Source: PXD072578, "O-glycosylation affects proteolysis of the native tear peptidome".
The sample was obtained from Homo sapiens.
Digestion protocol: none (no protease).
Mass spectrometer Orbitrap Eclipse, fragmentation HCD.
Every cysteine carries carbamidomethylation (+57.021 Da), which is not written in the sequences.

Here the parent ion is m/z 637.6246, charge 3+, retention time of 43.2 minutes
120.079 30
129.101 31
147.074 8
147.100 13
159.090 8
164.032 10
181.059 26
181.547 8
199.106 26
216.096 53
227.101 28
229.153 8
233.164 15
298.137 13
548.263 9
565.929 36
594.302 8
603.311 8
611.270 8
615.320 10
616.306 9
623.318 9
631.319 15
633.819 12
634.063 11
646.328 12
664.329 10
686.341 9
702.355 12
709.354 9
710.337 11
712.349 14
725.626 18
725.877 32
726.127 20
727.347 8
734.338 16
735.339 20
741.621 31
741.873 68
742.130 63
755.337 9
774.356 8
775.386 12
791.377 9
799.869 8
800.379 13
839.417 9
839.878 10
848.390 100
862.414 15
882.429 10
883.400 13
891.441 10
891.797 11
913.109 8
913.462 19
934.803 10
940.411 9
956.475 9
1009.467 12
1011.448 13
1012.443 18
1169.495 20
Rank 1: SQPEATKCFQWQRNM
Confidence in the match: almost certain
Could also be: none in contention
Modifications: only the fixed ones; Bonds covered: 8 of 14; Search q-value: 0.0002; From protein: Lactotransferrin (LTF, P02788); Location: 31-45; Taxon: Homo sapiens
Peaks accounted for:
548.26,y4
734.34,y5
862.41,y6
1009.47,y7
1169.50,y8
735.34,y11++
799.87,y12++
848.39,y13++
565.93,y13+++
216.10,b2
839.88,y13-NH3++
120.08,immonium F
159.09,immonium W